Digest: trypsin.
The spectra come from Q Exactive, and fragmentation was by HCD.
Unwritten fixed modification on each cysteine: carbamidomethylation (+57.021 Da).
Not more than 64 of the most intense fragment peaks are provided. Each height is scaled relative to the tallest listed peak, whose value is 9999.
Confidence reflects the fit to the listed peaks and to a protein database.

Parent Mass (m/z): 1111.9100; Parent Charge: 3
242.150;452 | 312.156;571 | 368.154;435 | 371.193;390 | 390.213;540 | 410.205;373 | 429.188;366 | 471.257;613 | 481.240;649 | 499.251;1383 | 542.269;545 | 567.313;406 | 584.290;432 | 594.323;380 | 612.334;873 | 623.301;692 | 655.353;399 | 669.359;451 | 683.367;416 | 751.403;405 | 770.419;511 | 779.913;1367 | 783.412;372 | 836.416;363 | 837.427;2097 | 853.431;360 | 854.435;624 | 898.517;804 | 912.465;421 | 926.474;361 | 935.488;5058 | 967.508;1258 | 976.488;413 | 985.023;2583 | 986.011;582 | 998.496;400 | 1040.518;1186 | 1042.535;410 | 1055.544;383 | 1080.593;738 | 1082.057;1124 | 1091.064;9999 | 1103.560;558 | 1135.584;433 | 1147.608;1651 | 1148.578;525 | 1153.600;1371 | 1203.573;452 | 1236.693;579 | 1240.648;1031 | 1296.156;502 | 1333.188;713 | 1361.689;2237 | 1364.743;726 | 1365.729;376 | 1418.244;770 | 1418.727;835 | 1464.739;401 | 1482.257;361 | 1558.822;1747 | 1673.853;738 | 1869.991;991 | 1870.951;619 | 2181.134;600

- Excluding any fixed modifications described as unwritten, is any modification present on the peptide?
  No.

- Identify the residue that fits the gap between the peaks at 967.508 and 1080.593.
  The gap amounts to 113.085; the matching residue is leucine or isoleucine (L/I) at residue mass 113.084.

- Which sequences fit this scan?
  {"GALEGALGGQWIPDVPVDGHGAGVIGGGIVGHGSAR": 0.99}

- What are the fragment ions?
  242.150 b3, 312.156 PDV internal, 371.193 b4, 390.213 y4, 410.205 b5-H2O, 429.188 GGQW internal, 471.257 a6, 481.240 b6-H2O, 499.251 b6, 584.290 y6, 594.323 b7-H2O, 612.334 b7, 623.301 PDVPVD internal, 669.359 b8, 683.367 y7, 751.403 y17++, 779.913 y18++, 837.427 y19++, 854.435 b10, 926.474 y21-H2O++, 935.488 y21++, 967.508 y11, 976.488 b20-H2O++, 985.023 y22++, 1040.518 b11, 1042.535 y23++, 1080.593 y12, 1082.057 y24-H2O++, 1091.064 y24++, 1135.584 b12-H2O, 1147.608 y25++, 1153.600 b12, 1236.693 y14, 1240.648 y26++, 1296.156 y27-NH3++, 1333.188 y28++, 1361.689 y29++, 1364.743 y16, 1418.244 y30++, 1464.739 b15, 1482.257 y32++, 1558.822 y18, 1673.853 y19, 1869.991 y21, 2181.134 y24